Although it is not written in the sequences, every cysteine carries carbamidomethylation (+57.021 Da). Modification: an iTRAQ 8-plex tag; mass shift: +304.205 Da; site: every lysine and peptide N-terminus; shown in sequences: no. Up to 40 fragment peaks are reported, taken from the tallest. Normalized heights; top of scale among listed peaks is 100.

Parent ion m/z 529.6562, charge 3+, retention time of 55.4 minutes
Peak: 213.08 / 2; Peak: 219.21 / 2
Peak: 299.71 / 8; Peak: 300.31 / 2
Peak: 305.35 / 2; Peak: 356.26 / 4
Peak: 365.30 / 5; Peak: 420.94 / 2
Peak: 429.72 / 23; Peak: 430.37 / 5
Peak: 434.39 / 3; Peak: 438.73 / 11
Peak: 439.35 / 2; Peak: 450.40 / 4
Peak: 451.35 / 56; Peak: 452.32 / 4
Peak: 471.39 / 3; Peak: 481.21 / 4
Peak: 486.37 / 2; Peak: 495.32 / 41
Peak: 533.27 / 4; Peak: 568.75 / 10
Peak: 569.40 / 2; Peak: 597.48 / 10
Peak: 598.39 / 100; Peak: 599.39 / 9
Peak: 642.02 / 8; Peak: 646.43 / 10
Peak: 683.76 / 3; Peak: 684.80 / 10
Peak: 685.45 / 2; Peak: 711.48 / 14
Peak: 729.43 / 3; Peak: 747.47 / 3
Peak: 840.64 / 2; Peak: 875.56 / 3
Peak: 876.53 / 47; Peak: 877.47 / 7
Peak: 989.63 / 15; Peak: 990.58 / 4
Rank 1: EVLTEIFK
Certainty: 0.99
Could also be: none
Modifications: only the fixed ones; Precursor mass error: -4.6 ppm; Matched intensity: 83%; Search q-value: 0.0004; Order taken from the database: E1-V2
Matched peaks:
ion	m/z
y2+	598.39
y1+	451.35
b5+	876.53
b6++	495.32
b5-H2O++	429.72
b6+	989.63
y3+	711.48
b5++	438.73
b3+	646.43
y2+ isotope	599.39
y2++	299.71
b5+ isotope	877.47
b4-H2O++	365.30
b6+ isotope	990.58
y1+ isotope	452.32
b2+	533.27
y3++	356.26
y5++	471.39
b4+	747.47
b4-H2O+	729.43
b6-H2O++	486.37

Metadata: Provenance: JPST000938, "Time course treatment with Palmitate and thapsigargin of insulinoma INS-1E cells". The sample analysed here came from Rattus rattus. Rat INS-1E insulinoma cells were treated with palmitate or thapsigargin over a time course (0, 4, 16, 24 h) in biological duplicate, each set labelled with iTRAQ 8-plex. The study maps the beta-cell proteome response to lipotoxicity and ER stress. Protease used: trypsin. The instrument in this experiment was LTQ Orbitrap Velos; ions were fragmented by CID. Low-resolution MS/MS; allow 0.5 m/z on fragment masses.